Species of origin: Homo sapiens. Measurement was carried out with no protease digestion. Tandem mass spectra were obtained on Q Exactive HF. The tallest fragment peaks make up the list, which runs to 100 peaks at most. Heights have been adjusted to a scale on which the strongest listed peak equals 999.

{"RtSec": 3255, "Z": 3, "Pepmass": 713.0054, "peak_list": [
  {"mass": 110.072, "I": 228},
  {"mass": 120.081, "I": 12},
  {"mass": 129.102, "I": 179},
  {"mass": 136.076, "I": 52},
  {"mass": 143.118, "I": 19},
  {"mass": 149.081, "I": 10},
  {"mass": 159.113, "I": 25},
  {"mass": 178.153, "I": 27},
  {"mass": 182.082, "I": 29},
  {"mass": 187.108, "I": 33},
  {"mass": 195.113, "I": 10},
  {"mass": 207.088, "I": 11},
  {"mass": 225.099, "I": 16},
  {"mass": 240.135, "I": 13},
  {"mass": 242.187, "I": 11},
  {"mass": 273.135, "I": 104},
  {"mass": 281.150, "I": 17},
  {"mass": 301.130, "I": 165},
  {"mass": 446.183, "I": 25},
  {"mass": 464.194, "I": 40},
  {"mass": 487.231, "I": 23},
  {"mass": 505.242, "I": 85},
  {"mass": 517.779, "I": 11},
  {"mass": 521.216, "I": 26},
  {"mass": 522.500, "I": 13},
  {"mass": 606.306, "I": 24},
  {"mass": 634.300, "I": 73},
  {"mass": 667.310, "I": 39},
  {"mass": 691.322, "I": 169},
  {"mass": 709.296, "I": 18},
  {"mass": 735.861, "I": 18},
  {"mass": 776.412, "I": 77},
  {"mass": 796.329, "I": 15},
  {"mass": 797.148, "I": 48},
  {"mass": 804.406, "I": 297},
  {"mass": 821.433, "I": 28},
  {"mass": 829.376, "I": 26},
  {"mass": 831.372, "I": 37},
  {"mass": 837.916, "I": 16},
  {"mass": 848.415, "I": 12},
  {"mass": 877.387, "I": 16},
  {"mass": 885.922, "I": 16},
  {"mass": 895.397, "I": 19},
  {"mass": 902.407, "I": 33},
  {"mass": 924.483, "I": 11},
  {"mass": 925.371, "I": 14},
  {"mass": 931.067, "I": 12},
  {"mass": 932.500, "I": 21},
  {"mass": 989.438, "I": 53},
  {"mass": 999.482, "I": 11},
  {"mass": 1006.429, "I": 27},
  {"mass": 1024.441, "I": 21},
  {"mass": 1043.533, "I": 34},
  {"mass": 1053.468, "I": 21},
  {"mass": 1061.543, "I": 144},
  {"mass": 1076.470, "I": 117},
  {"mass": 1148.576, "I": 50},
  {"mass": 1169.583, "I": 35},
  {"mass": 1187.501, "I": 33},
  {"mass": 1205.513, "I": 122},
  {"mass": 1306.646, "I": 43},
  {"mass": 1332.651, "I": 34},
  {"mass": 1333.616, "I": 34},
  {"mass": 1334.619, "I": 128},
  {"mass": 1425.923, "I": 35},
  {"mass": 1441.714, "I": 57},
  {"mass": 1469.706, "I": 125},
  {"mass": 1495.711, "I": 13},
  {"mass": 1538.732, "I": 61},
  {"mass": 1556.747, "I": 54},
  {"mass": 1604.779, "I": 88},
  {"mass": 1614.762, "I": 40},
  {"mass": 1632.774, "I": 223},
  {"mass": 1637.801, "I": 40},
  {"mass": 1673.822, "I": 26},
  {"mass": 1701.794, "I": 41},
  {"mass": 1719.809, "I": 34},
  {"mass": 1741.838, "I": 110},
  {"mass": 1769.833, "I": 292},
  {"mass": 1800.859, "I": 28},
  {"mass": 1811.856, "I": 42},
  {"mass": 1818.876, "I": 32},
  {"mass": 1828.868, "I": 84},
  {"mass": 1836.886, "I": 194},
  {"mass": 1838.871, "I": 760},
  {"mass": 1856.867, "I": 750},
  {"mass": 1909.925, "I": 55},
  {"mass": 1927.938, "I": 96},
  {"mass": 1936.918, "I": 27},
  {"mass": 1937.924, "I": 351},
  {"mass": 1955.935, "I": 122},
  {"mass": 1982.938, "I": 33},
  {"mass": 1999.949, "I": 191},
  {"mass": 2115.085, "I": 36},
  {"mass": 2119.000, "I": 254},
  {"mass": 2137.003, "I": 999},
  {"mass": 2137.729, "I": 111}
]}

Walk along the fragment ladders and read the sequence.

Precursor neutral mass is 2135.994 Da (m/z 713.0054, charge state 3+).

y series read C-terminus first; origin at water plus a proton (19.018):
y1 182.082: +163.064 = Y
y2 281.150: +99.068 = V
y4 505.242: +224.092 = tentatively H + S, order unknown
y6 831.372: +326.130 = perhaps Y + Y
y7 902.407: +71.035 = A
y8 989.438: +87.031 = S
y9 1076.470: +87.032 = S
y10 1205.513: +129.043 = E
y11 1333.616: +128.103 = K
y? 1673.822: +340.206 = a gap, left open
y? 1836.886: +163.064 = Y
y? 1999.949: +163.063 = Y
What remains between the final y ion and the whole peptide (MH+)? 137.05 = H

Beginning at a proton (1.007), read the b ions from the N-terminus:
b2 301.130: +300.123 = tentatively H + Y, or N + W, order unknown
b3 464.194: +163.064 = Y
b4 521.216: +57.022 = G
b5 634.300: +113.084 = L/I
b6 691.322: +57.022 = G
b7 804.406: +113.084 = L/I
b8 932.500: +128.094 = K
b9 1061.543: +129.043 = E
b10 1148.576: +87.033 = S
b12 1306.646: +158.070 = tentatively A + S, or G + T, order unknown
b13 1469.706: +163.060 = Y
b14 1632.774: +163.068 = Y
b15 1769.833: +137.059 = H
b16 1856.867: +87.034 = S
b17 1955.935: +99.068 = V
Between the last b ion and the whole peptide (MH+ - H2O): 163.06 = Y

The matching peptide is HYYGIGIKESSAYYHSVY; 2135.995 Da is its calculated mass. The mass differences alone cannot distinguish L from I.

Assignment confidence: 99%
Ions assigned:
mz,ion
110.072,Imm-H
136.076,Imm-Y
159.113,internal-SV-CO
182.082,y1
187.108,internal-SV
207.088,internal-HS-H2O
225.099,internal-HS
242.187,internal-IK
273.135,a2
281.150,y2
301.130,b2
446.183,b3-H2O
464.194,b3
487.231,y4-H2O
505.242,y4
521.216,b4
606.306,a5
634.300,b5
667.310,y11++
691.322,b6
776.412,a7
804.406,b7
831.372,y6
902.407,y7
932.500,b8
989.438,y8
1043.533,b9-H2O
1061.543,b9
1076.470,y9
1148.576,b10
1187.501,y10-H2O
1205.513,y10
1306.646,b12
1333.616,y11
1441.714,a13
1469.706,b13
1604.779,a14
1614.762,b14-H2O
1632.774,b14
1673.822,y15
1741.838,a15
1769.833,b15
1818.876,y16-H2O
1828.868,a16
1836.886,y16
1838.871,b16-H2O
1856.867,b16
1927.938,a17
1937.924,b17-H2O
1955.935,b17
1982.938,y17-NH3
1999.949,y17
2137.003,p